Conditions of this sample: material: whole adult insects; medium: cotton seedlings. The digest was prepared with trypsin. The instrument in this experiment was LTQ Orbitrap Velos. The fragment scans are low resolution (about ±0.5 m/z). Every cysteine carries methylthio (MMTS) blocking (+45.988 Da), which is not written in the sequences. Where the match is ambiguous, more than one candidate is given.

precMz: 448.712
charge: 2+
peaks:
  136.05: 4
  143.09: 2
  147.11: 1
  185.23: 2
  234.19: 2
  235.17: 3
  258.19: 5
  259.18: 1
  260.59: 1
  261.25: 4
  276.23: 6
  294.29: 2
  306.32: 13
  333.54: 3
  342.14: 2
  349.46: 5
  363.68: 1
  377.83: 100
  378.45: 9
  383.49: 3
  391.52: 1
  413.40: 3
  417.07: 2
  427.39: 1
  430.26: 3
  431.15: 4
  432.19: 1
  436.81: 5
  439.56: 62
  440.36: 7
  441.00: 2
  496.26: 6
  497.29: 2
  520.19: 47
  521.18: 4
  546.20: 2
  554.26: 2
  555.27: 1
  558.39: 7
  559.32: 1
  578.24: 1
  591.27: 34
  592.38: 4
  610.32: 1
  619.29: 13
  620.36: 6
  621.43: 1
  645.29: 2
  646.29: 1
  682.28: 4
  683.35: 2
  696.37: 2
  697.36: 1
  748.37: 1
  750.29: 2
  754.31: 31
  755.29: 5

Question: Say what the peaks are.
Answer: 520.19 (y4), 591.27 (y5), 754.31 (y6), 377.83 (y6^2), 143.09 (b2), 306.32 (b3), 439.56 (parent-H2O^2), 136.05 (imm Y), 521.18 (y4 isotope), 592.38 (y5 isotope), 755.29 (y6 isotope)

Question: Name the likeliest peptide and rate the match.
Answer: AAYAPEM[Oxidation]K (secure)

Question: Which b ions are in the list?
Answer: b2 and b3.

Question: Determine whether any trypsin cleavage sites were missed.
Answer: No, none.